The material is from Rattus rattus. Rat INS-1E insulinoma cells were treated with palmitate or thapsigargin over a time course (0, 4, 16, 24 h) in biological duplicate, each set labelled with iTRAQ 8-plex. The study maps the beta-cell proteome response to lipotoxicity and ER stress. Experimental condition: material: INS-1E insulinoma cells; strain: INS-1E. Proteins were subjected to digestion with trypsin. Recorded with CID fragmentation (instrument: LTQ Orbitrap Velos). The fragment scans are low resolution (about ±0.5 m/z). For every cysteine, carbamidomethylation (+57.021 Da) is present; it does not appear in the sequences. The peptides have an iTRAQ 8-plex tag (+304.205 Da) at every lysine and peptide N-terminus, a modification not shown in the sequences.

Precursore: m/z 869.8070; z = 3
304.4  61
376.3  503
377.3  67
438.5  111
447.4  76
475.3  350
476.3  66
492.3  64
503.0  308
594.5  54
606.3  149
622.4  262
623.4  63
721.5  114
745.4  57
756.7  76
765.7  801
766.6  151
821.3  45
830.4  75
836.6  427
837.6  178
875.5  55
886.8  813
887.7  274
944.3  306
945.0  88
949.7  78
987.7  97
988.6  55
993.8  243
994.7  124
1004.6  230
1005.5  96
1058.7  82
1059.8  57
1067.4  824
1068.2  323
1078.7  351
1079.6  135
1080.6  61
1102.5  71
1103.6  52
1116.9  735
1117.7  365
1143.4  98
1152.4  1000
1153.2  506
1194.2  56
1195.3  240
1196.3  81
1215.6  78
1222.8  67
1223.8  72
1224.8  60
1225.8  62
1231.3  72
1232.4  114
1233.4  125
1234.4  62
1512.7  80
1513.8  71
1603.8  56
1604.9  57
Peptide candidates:
* AVFVDLEPTVIDEIRNGPYR | 0.99
PTMs: only the fixed ones | Monoisotopic mass: 2606.4011 Da | Error: -0.7 ppm | Backbone bonds with an ion: 11 of 19 | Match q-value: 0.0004 | From protein: Tubulin alpha-4A chain (Tuba4a, Q5XIF6)
Identified fragments:
376.3,b1
377.3,b1+i
438.5,y7²⁺
447.4,a2
475.3,b2
476.3,b2+i
492.3,y4
503.0,y8²⁺
594.5,a3
606.3,y5
622.4,b3
623.4,b3+i
721.5,b4
765.7,y13²⁺
836.6,b5
837.6,b5+i
875.5,y7
886.8,y15²⁺
944.3,y16²⁺
949.7,b6
993.8,y17²⁺
1004.6,y8
1005.5,y8+i
1058.7,b16²⁺
1067.4,y18²⁺
1078.7,b7
1079.6,b7+i
1102.5,y9-NH3
1103.6,y9-NH3+i
1116.9,y19²⁺
1512.7,y13-NH3
1513.8,y13-NH3+i
1603.8,b12
1604.9,b12+i